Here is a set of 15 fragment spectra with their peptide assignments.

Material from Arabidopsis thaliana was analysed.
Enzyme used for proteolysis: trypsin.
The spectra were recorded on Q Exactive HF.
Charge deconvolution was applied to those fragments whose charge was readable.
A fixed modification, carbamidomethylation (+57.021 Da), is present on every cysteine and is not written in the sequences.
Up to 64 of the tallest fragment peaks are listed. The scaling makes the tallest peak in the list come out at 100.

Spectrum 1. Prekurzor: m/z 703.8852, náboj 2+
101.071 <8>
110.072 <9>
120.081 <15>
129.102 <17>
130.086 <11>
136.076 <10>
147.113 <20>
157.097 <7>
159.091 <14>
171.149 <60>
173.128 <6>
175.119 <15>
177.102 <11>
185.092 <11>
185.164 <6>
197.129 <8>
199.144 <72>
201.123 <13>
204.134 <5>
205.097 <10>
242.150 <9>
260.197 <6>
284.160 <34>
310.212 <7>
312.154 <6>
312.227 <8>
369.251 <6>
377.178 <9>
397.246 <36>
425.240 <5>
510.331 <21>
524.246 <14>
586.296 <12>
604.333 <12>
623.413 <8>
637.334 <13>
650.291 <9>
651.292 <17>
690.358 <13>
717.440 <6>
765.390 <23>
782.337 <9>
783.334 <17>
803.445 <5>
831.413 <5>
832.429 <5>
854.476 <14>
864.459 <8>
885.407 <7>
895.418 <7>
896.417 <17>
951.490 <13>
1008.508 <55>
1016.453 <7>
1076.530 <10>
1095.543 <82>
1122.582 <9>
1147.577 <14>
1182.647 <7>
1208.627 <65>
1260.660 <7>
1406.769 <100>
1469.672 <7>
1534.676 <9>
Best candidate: (-17.03)-QISLQHLGSEALK
Match confidence: 98%
Other contenders: -
Molecular formula: C62H103N17O20 | Error: -0.5 ppm | Bond coverage: 9 of 12 | Observed mass: 1405.756 Da
Annotated peaks:
y1+ 147.113
y2+ 260.197
y6+ 604.333
y8+ 854.476
y11+ 1182.647
b3+ 312.154
b4+ 425.240
b6+ 690.358
b7+ 803.445
b10+ 1076.530
b11+ 1147.577
b12+ 1260.660
y1-H2O+ 129.102
y1-NH3+ 130.086
a2+ 197.129
a3+ 284.160
a4+ 397.246
precursor+ 1406.769
imm. Q 101.071
imm. H 110.072
Probable second peptide in the scan: VVISGSVQLFSDR/2 at m/z 703.89, with y1+ 175.119, b2+ 199.144, b3+ 312.227, y3+ 377.178, y4+ 524.246, y5+ 637.334, y6+ 765.390, y7+ 864.459, y8+ 951.490, y9+ 1008.508, y10+ 1095.543, y11+ 1208.627

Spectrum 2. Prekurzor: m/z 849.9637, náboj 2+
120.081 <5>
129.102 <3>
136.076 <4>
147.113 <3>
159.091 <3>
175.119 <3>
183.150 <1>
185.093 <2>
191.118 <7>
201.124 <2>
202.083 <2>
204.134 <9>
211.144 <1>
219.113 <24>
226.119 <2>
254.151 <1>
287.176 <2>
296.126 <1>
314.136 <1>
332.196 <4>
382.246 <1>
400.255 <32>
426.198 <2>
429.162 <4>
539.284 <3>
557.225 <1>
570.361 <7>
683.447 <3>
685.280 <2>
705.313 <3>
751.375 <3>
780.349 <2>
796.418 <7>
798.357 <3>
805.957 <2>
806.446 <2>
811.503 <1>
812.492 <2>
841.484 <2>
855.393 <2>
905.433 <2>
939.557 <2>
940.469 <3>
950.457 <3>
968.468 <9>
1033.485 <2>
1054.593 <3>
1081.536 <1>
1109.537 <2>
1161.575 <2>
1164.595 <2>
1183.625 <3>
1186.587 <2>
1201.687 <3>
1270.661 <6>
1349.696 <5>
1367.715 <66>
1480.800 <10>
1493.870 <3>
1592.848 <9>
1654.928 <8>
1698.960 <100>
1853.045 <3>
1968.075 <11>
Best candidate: FALPSEDQQLGLPVGK
Match confidence: 99%
Other contenders: -
Molecular formula: C77H123N19O24 | Error: +8.2 ppm | Bond coverage: 12 of 15 | Observed mass: 1697.913 Da
Annotated peaks:
y1+ 147.113
y2+ 204.134
y4+ 400.255
y6+ 570.361
y7+ 683.447
y8+ 811.503
y9+ 939.557
y10+ 1054.593
y11+ 1183.625
y12+ 1270.661
y13+ 1367.715
y14+ 1480.800
b2+ 219.113
b3+ 332.196
y1-H2O+ 129.102
y4-H2O+ 382.246
y13-H2O+ 1349.696
a2+ 191.118
int(LP-CO) 183.150
int(PS) 185.093
int(LP) 211.144
int(PVG) 254.151
int(PSE-H2O) 296.126
int(PSE) 314.136
int(PSED) 429.162
int(PSEDQQ) 685.280
imm. F 120.081

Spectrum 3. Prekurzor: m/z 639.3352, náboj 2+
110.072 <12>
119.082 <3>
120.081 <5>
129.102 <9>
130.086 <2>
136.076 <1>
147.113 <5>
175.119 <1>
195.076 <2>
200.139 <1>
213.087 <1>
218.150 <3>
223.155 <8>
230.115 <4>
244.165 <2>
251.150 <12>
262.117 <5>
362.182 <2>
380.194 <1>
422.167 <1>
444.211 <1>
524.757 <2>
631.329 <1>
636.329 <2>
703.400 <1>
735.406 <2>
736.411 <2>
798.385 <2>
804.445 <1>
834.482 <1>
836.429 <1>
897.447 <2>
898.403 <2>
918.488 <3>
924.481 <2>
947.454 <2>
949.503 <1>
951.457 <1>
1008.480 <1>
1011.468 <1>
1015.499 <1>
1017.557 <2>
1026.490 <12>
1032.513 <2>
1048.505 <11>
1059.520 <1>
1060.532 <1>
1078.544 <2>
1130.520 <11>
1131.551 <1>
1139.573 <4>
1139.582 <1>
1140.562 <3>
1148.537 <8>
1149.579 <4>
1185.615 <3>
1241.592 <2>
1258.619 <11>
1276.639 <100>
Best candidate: KAEDVVSSMLAK
Match confidence: 90%
Other contenders: -
Molecular formula: C54H96N14O19S | Error: -10.8 ppm | Bond coverage: 8 of 11 | Observed mass: 1276.656 Da
Annotated peaks:
y1+ 147.113
y2+ 218.150
y7+ 735.406
y8+ 834.482
y9+ 949.503
y10+ 1078.544
y11+ 1149.579
b2+ 200.139
b4+ 444.211
b9+ 947.454
b10+ 1060.532
y1-H2O+ 129.102
y1-NH3+ 130.086

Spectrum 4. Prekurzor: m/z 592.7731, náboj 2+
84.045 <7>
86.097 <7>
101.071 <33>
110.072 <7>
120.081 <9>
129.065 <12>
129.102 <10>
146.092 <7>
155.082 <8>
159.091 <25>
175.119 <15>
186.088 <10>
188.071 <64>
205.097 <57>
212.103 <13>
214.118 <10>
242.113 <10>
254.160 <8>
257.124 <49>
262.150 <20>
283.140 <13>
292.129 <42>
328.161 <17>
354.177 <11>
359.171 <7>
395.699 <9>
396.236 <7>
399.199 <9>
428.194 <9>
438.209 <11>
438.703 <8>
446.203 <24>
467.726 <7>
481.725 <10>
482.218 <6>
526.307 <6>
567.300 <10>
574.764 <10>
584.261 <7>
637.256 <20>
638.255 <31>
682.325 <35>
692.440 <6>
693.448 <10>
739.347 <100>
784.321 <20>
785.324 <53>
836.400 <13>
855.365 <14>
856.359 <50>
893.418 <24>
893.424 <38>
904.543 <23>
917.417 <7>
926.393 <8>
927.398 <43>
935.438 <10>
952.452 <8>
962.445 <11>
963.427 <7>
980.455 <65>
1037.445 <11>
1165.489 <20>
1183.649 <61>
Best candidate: RPAAGNDGPGSW
Match confidence: 99%
Other contenders: -
Molecular formula: C50H73N17O17 | Error: -4.5 ppm | Bond coverage: 8 of 11 | Observed mass: 1183.532 Da
Annotated peaks:
y1+ 205.097
y2+ 292.129
y4+ 446.203
b2+ 254.160
b4+ 396.236
b6+ 567.300
b7+ 682.325
b8+ 739.347
b9+ 836.400
b10+ 893.424
b11+ 980.455
y4-H2O+ 428.194
b10-H2O++ 438.209
b10-NH3++ 438.703
b11-H2O+ 962.445
b11-NH3+ 963.427
b11-H2O++ 481.725
b11-NH3++ 482.218
precursor-NH3++ 584.261
int(GPG) 212.103
int(PGS) 242.113
imm. W 159.091

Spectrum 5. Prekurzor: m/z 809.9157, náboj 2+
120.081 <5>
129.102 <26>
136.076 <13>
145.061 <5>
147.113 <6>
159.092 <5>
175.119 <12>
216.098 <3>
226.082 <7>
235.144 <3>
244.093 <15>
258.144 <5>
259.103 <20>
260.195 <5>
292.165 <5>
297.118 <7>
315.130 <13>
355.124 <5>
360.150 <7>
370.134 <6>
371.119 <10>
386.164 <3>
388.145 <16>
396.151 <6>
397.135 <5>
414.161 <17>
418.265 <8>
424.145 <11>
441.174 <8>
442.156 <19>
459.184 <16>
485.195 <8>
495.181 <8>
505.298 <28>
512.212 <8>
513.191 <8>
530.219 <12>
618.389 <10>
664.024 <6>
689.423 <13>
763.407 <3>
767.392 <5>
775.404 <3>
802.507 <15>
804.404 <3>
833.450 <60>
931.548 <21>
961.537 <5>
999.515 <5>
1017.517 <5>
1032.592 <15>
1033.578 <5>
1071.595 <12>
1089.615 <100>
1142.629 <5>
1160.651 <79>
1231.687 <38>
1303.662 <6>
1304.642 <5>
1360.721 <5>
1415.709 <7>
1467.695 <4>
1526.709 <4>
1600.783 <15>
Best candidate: SGNEAAGTELAISGTIK
Match confidence: 99%
Other contenders: -
Molecular formula: C67H115N19O27 | Error: -2.6 ppm | Bond coverage: 13 of 16 | Observed mass: 1617.817 Da
Annotated peaks:
y1+ 147.113
y2+ 260.195
y4+ 418.265
y5+ 505.298
y7+ 689.423
y8+ 802.507
y9+ 931.548
y10+ 1032.592
y11+ 1089.615
y12+ 1160.651
y13+ 1231.687
y14+ 1360.721
b2+ 145.061
b3+ 259.103
b4+ 388.145
b5+ 459.184
b6+ 530.219
y1-H2O+ 129.102
y11-H2O+ 1071.595
y12-H2O+ 1142.629
b4-H2O+ 370.134
b4-NH3+ 371.119
b5-H2O+ 441.174
b5-NH3+ 442.156
b6-H2O+ 512.212
b6-NH3+ 513.191
a4+ 360.150
int(NE-CO) 216.098
int(NE-H2O) 226.082
int(NE) 244.093
int(ISG) 258.144
int(NEA-H2O) 297.118
int(NEA) 315.130
int(NEAA) 386.164

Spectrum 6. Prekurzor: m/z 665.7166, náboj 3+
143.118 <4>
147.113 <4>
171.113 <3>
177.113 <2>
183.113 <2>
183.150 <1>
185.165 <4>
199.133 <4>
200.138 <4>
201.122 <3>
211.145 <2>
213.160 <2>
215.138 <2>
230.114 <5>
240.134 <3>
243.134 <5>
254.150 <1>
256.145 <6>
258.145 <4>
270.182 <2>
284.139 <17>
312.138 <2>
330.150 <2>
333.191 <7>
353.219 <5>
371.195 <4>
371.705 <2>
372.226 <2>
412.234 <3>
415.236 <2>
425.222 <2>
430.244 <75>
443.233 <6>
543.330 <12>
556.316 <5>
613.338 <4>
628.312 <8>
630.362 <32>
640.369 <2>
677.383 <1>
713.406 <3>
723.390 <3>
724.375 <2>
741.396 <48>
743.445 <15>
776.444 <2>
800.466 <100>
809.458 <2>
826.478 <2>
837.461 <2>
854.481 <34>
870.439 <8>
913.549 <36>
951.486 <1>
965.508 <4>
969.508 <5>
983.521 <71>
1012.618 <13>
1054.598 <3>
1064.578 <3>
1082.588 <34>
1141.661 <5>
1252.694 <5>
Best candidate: IPMTLGQIEVLGISLPWK
Match confidence: 99%
Other contenders: -
Molecular formula: C94H155N21O24S | Error: +0.3 ppm | Bond coverage: 15 of 17 | Observed mass: 1994.128 Da
Annotated peaks:
y1+ 147.113
y2+ 333.191
y3+ 430.244
y4+ 543.330
y5+ 630.362
y6+ 743.445
y6++ 372.226
y7+ 800.466
y8+ 913.549
y9+ 1012.618
y10+ 1141.661
b2+ 211.145
b4+ 443.233
b5+ 556.316
b6+ 613.338
b7+ 741.396
b8+ 854.481
b9+ 983.521
b10+ 1082.588
b12+ 1252.694
y3-H2O+ 412.234
b4-H2O+ 425.222
b7-H2O+ 723.390
b7-NH3+ 724.375
b8-NH3+ 837.461
b9-H2O+ 965.508
b10-H2O+ 1064.578
a2+ 183.150
a4+ 415.236
a7+ 713.406
a10+ 1054.598
int(LG-CO) 143.118
int(LG) 171.113
int(IS-H2O) 183.113
int(VL-CO) 185.165
int(IS) 201.122
int(VL) 213.160
int(TL) 215.138
int(GIS-H2O) 240.134
int(IE) 243.134
int(PW-CO) 256.145
int(GIS) 258.145
int(VLG) 270.182
int(PW) 284.139
int(PMT-H2O) 312.138
int(PMT) 330.150
int(QIE) 371.195
int(PMTLGQ) 628.312

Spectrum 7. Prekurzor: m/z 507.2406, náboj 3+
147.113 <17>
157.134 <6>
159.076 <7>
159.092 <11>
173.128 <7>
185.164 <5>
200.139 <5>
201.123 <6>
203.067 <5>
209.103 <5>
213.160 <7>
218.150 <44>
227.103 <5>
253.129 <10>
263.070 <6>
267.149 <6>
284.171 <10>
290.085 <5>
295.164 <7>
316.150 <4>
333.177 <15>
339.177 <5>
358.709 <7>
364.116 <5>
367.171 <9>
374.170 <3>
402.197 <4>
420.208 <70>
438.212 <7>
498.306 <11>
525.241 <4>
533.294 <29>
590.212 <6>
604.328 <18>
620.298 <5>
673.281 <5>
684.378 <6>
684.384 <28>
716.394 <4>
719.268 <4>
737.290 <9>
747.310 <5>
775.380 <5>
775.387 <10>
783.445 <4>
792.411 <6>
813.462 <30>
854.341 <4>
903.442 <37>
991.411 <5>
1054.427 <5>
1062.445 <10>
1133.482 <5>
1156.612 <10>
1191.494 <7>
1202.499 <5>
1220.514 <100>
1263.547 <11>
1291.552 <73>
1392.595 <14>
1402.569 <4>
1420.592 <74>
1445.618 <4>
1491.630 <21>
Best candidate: M(+15.99)DTPEFVWTIHK
Match confidence: 90%
Other contenders: -
Molecular formula: C70H102N16O20S | Error: -11.7 ppm | Bond coverage: 8 of 11 | Observed mass: 1518.700 Da
Annotated peaks:
y1+ 147.113
y2+ 284.171
y4+ 498.306
y5+ 684.384
y6+ 783.445
y9+ 1156.612
b2+ 263.070
b3+ 364.116
b5+ 590.212
b6+ 737.290
y2-NH3+ 267.149
b6-CH4SO+ 673.281
b6-H2O+ 719.268
imm. W 159.092

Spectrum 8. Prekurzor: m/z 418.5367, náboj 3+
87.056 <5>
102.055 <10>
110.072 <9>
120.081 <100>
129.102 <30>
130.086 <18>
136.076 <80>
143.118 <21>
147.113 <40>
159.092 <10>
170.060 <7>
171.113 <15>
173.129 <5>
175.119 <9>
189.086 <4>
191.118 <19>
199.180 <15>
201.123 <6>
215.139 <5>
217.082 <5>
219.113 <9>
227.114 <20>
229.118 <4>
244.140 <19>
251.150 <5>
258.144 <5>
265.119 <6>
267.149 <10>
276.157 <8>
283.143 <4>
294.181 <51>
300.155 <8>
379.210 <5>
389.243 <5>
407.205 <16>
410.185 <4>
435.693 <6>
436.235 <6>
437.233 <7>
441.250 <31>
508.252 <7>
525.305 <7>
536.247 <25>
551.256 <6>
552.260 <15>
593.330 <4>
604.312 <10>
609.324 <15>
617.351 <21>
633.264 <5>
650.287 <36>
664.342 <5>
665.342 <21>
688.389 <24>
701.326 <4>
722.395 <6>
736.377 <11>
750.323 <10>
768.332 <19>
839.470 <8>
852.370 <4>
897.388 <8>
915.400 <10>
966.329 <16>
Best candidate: SRYENYFFK
Match confidence: 99%
Other contenders: -
Molecular formula: C60H80N14O16 | Error: +0.5 ppm | Bond coverage: 7 of 8 | Observed mass: 1252.588 Da
Annotated peaks:
y1+ 147.113
y2+ 294.181
y3+ 441.250
y4+ 604.312
b2+ 244.140
b3+ 407.205
b4+ 536.247
b5+ 650.287
y1-H2O+ 129.102
y1-NH3+ 130.086
y5-NH3+ 701.326
b2-NH3+ 227.114
b5-NH3+ 633.264
a3+ 379.210
a4+ 508.252
imm. N 87.056
imm. E 102.055
imm. F 120.081
imm. Y 136.076

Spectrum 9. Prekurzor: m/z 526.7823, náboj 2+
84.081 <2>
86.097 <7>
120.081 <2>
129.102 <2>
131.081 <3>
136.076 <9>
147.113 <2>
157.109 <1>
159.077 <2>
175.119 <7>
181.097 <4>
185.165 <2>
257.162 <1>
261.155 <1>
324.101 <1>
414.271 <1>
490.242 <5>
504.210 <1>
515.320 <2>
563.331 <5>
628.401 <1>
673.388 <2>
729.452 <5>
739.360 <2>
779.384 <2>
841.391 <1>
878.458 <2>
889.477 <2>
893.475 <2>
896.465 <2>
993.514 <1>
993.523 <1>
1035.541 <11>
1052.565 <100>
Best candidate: RFADFAAVR
Match confidence: 90%
Other contenders: -
Molecular formula: C48H73N15O12 | Error: -5.9 ppm | Bond coverage: 4 of 8 | Observed mass: 1051.550 Da
Annotated peaks:
y1+ 175.119
y5+ 563.331
y8+ 896.465
b4+ 490.242
b7+ 779.384
b8+ 878.458
y1-H2O+ 157.109
y2-NH3+ 257.162
precursor+ 1052.565
imm. F 120.081

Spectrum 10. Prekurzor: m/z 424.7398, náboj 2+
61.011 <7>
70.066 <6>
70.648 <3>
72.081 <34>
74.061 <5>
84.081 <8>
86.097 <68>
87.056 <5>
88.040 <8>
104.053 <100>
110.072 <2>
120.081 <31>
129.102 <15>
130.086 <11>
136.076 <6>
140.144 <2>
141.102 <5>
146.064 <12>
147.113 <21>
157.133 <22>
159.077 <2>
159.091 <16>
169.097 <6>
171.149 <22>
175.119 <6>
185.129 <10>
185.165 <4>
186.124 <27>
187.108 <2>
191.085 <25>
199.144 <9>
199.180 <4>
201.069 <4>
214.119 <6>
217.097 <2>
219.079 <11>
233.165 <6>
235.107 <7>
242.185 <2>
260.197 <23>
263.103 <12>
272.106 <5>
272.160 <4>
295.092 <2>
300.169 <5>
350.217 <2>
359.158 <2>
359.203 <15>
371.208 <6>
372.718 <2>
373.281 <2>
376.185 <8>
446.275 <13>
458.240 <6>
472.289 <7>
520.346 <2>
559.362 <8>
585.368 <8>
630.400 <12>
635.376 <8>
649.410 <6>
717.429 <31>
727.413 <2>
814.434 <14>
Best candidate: MSALWLK
Match confidence: 99%
Other contenders: -
Molecular formula: C40H65N9O9S | Error: +2.9 ppm | Bond coverage: 6 of 6 | Observed mass: 847.465 Da
Annotated peaks:
y1+ 147.113
y2+ 260.197
y3+ 446.275
y4+ 559.362
y5+ 630.400
y6+ 717.429
b2+ 219.079
y1-H2O+ 129.102
y1-NH3+ 130.086
y2-H2O+ 242.185
b2-H2O+ 201.069
b3-H2O+ 272.106
a2+ 191.085
int(AL-CO) 157.133
int(SA) 159.077
int(AL) 185.129
int(SAL) 272.160
int(LW) 300.169
int(ALW) 371.208
int(SALW) 458.240
imm. K-NH3 84.081
imm. L/I 86.097
imm. M 104.053
imm. W 159.091

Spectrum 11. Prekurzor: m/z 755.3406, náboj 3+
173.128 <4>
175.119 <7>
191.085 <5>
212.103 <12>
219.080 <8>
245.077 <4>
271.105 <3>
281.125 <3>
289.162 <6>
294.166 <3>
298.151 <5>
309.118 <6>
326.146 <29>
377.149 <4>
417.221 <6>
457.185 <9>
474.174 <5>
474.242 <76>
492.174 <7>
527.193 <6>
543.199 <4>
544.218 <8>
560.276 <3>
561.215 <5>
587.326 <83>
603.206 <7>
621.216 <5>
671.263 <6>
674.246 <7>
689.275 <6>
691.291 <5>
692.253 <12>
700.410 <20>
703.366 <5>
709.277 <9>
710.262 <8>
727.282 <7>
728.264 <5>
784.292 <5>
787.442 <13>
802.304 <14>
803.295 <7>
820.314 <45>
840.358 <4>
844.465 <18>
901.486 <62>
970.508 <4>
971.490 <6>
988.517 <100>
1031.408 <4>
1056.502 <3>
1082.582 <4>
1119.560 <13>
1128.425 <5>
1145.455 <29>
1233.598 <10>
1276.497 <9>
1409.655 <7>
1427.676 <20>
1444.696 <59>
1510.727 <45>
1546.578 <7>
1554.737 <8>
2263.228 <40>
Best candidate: MSGTDEAQPNNMSGGSIIGQNR
Match confidence: 99%
Other contenders: -
Molecular formula: C88H146N30O36S2 | Error: +1.9 ppm | Bond coverage: 18 of 21 | Observed mass: 2263.000 Da
Annotated peaks:
y1+ 175.119
y2+ 289.162
y3+ 417.221
y4+ 474.242
y5+ 587.326
y5++ 294.166
y6+ 700.410
y7+ 787.442
y8+ 844.465
y9+ 901.486
y10+ 988.517
y11+ 1119.560
y12+ 1233.598
y14+ 1444.696
b2+ 219.080
b4+ 377.149
b5+ 492.174
b6+ 621.216
b7+ 692.253
b8+ 820.314
b10+ 1031.408
b11+ 1145.455
b12+ 1276.497
y10-H2O+ 970.508
y10-NH3+ 971.490
y14-NH3+ 1427.676
y15-H2O+ 1554.737
b6-H2O+ 603.206
b7-H2O+ 674.246
b8-H2O+ 802.304
b8-NH3+ 803.295
b11-NH3+ 1128.425
b16-H2O+ 1546.578
a2+ 191.085
int(PN) 212.103
int(DE) 245.077
int(PNN) 326.146
int(PNNM) 457.185
int(PNNMS) 544.218

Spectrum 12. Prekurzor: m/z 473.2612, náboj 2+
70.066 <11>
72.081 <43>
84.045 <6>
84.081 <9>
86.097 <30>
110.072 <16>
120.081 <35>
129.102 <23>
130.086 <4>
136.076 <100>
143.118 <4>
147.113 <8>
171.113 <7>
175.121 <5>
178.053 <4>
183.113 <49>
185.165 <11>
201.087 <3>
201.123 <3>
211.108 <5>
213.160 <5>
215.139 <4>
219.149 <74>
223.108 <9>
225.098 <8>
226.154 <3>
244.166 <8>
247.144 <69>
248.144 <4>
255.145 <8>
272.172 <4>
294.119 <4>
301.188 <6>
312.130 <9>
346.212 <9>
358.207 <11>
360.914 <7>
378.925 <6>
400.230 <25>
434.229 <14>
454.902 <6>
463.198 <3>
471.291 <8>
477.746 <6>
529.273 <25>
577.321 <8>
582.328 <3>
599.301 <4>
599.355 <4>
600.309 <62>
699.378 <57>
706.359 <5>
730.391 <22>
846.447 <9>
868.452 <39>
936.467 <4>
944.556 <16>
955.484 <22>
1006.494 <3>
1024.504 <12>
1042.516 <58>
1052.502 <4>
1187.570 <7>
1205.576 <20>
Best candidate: VFVAEGAPR
Match confidence: 99%
Other contenders: -
Molecular formula: C43H68N12O12 | Error: -0.1 ppm | Bond coverage: 7 of 8 | Observed mass: 944.508 Da
Annotated peaks:
y1+ 175.121
y2+ 272.172
y4+ 400.230
y5+ 529.273
y6+ 600.309
y7+ 699.378
y8+ 846.447
b2+ 247.144
b3+ 346.212
y2-NH3+ 255.145
a2+ 219.149
int(VA-CO) 143.118
int(VA) 171.113
int(AE) 201.087
imm. P 70.066
imm. V 72.081
imm. E-H2O 84.045
imm. F 120.081

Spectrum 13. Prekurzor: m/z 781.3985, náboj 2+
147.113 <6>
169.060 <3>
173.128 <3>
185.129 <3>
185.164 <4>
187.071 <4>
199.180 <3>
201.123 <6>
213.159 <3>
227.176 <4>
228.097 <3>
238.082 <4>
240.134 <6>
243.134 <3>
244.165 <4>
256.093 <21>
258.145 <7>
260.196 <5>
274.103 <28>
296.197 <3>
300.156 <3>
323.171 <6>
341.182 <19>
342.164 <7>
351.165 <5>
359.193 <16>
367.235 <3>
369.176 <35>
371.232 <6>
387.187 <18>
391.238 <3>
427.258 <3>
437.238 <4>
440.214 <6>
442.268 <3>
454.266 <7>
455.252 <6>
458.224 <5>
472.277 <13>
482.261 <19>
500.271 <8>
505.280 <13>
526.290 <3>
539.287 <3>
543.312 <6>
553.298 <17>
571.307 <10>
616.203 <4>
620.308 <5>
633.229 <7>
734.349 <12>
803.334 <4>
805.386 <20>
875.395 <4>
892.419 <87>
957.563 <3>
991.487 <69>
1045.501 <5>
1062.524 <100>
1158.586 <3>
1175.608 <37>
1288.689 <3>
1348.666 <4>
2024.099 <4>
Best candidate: EGSLLAVSANDNMIK
Match confidence: 99%
Other contenders: -
Molecular formula: C65H112N18O24S | Error: +0.4 ppm | Bond coverage: 13 of 14 | Observed mass: 1560.782 Da
Annotated peaks:
y1+ 147.113
y2+ 260.196
y3+ 391.238
y4+ 505.280
y5+ 620.308
y6+ 734.349
y7+ 805.386
y8+ 892.419
y9+ 991.487
y10+ 1062.524
y11+ 1175.608
y12+ 1288.689
b2+ 187.071
b3+ 274.103
b4+ 387.187
b5+ 500.271
b6+ 571.307
y8-NH3+ 875.395
y10-NH3+ 1045.501
y11-NH3+ 1158.586
b2-H2O+ 169.060
b3-H2O+ 256.093
b4-H2O+ 369.176
b5-H2O+ 482.261
b6-H2O+ 553.298
a4+ 359.193
a5+ 472.277
a6+ 543.312
int(SL-CO) 173.128
int(LA) 185.129
int(LL-CO) 199.180
int(SL) 201.123
int(LL) 227.176
int(GSL-H2O) 240.134
int(GSL) 258.145
int(GSLL) 371.232

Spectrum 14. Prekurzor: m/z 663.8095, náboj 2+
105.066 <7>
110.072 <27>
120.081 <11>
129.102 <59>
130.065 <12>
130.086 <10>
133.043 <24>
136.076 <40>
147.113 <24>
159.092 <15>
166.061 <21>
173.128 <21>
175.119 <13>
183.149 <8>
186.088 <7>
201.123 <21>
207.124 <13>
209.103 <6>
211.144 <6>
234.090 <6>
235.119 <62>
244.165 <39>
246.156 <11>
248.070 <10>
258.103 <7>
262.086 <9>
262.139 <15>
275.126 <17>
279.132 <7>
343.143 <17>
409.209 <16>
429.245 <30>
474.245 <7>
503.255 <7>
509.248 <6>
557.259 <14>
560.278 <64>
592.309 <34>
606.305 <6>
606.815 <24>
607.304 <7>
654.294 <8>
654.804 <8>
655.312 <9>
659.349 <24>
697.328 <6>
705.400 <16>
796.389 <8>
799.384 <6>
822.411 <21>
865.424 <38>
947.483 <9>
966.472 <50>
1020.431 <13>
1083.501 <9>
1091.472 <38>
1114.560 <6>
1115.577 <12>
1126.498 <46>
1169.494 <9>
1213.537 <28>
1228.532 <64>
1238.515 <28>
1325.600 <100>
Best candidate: ISCTCLYGGAPK
Match confidence: 99%
Other contenders: -
Molecular formula: C56H91N15O18S2 | Error: -4.8 ppm | Bond coverage: 9 of 11 | Observed mass: 1325.604 Da
Annotated peaks:
y1+ 147.113
y2+ 244.165
y5+ 429.245
y6+ 592.309
y7+ 705.400
y8+ 865.424
y9+ 966.472
y10+ 1126.498
y11+ 1213.537
b2+ 201.123
y1-H2O+ 129.102
y1-NH3+ 130.086
b3-H2O+ 343.143
a2+ 173.128
precursor-H2O++ 654.804
int(GGA) 186.088
imm. C(cam) 133.043
imm. Y 136.076

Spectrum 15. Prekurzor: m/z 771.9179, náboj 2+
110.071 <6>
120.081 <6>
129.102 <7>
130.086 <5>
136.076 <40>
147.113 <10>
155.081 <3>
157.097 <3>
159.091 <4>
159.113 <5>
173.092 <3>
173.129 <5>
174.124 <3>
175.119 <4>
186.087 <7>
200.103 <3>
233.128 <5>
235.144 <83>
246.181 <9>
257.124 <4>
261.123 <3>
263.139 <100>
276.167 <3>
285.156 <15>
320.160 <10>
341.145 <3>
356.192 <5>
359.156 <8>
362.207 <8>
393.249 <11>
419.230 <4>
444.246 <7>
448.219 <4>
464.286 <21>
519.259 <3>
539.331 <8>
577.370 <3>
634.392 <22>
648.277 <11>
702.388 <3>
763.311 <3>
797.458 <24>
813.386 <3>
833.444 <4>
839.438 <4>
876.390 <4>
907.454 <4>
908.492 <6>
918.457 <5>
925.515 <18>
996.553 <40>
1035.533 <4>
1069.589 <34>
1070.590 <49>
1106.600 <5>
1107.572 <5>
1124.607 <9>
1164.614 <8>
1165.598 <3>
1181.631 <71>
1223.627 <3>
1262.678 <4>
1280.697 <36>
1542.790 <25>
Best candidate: VYVGQAQYGIAFVK
Match confidence: 99%
Other contenders: -
Molecular formula: C74H111N17O19 | Error: -1.9 ppm | Bond coverage: 12 of 13 | Observed mass: 1541.821 Da
Annotated peaks:
y1+ 147.113
y2+ 246.181
y3+ 393.249
y4+ 464.286
y5+ 577.370
y6+ 634.392
y7+ 797.458
y8+ 925.515
y9+ 996.553
y10+ 1124.607
y11+ 1181.631
y12+ 1280.697
b2+ 263.139
b3+ 362.207
b4+ 419.230
y1-H2O+ 129.102
y1-NH3+ 130.086
y8-NH3+ 908.492
y11-NH3+ 1164.614
a2+ 235.144
int(VG) 157.097
int(GQ) 186.087
int(QA) 200.103
int(GQA) 257.124
int(VGQ) 285.156
int(YVG) 320.160
int(VGQA) 356.192
int(YVGQ) 448.219
imm. F 120.081
imm. Y 136.076